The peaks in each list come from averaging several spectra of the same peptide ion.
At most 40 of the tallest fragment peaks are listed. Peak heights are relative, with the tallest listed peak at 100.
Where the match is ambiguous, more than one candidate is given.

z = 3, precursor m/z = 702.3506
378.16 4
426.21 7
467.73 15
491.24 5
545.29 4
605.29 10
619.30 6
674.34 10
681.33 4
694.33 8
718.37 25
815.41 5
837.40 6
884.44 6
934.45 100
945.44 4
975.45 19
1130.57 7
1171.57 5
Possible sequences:
1) VDYLNLPC[+57.0215]PVPYEEIQR: 99%
PTMs: carbamidomethylation on C8 | Formula: C95H145N23O29S | Residues the ladder does not order: V1-Y3, P9-V10, E14-R17
Fragment ions: b3 = 378.16, y7^2 = 467.73, b4 = 491.24, y4 = 545.29, b5 = 605.29, y5 = 674.34, y11^2 = 694.33, b6 = 718.37, b7 = 815.41, y6 = 837.40, y7 = 934.45, b8 = 975.45, y9 = 1130.57, b10 = 1171.57

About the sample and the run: Sample: Zea mays. Fragmentation technique: CID.